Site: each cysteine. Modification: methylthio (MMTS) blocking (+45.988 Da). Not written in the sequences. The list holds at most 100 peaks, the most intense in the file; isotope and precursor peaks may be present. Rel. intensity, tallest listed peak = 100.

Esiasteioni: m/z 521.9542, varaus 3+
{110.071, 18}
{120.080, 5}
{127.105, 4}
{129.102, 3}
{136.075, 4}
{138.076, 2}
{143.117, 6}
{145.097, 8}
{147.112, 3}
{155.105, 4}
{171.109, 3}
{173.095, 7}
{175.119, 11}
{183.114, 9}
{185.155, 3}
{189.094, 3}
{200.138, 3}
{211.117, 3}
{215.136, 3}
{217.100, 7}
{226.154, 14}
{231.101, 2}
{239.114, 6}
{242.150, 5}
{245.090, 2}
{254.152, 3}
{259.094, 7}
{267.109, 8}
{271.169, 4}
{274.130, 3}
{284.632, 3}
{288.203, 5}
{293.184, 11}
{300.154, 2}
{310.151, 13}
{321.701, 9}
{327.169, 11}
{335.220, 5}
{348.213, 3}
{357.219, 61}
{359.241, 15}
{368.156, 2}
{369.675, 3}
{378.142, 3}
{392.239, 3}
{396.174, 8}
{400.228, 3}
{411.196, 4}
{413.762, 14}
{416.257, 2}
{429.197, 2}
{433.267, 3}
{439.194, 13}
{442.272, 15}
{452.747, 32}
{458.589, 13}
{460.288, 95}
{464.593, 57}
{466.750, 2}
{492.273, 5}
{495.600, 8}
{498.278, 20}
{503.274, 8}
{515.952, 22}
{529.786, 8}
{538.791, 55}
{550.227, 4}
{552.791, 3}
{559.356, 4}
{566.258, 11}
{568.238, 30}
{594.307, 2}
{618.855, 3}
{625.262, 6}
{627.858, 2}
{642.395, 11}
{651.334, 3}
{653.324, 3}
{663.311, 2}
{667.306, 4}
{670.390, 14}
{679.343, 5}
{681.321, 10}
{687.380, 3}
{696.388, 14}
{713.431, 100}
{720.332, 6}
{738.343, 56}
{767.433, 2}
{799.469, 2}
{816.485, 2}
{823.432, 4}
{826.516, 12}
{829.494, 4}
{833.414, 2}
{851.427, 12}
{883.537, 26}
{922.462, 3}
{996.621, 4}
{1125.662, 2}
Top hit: ATHEEIGLAT(-h2o)VTALR - 90%
Formula: C68H114N20O22
Monoisotopic mass: 1562.8417 Da
Explained intensity: 71%
Backbone bonds with an ion: 14 of 14
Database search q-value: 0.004
Stretches of unproven order: none
Assigned peaks:
175.119: y1
288.203: y2
359.241: y3
460.288: y4
559.356: y5
642.395: y6
321.701: y6²⁺
713.431: y7
357.219: y7²⁺
826.516: y8
413.762: y8²⁺
883.537: y9
442.272: y9²⁺
996.621: y10
1125.662: y11
627.858: y12²⁺
696.388: y13²⁺
464.593: y13³⁺
498.278: y14³⁺
173.095: b2
310.151: b3
439.194: b4
568.238: b5
681.321: b6
738.343: b7
369.675: b7²⁺
851.427: b8
922.462: b9
552.791: b11²⁺
348.213: y7-H2O²⁺
433.267: y9-H2O²⁺
618.855: y12-H2O²⁺
687.380: y13-H2O²⁺
550.227: b5-H2O
663.311: b6-H2O
720.332: b7-H2O
833.414: b8-H2O
594.307: b12-H2O²⁺
145.097: a2
411.196: a4
653.324: a6
823.432: a8
515.952: parent-H2O³⁺
183.114: internal-T(-h2o)V
239.114: internal-TH
242.150: internal-GLA
254.152: internal-AT(-h2o)V
259.094: internal-EE
267.109: internal-HE
300.154: internal-EIG
368.156: internal-THE
429.197: internal-EEIG
110.071: imm. H

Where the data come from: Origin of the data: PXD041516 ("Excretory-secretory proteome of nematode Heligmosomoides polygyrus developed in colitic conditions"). The sample was obtained from Heligmosomoides polygyrus bakeri. The study compares the excretory-secretory proteins of Heligmosomoides polygyrus bakeri fourth-stage larvae, males and females, that developed in mice with dextran sulphate sodium-induced colitis or in untreated control mice. Larvae were collected six days after infection, cultured by sex, and their secreted proteins identified by LC-MS/MS. Recorded for this sample: material: excretory-secretory products; time: L4 stage (6 days post infection). Enzymatic digestion was performed using trypsin. Source instrument: LTQ Orbitrap Elite.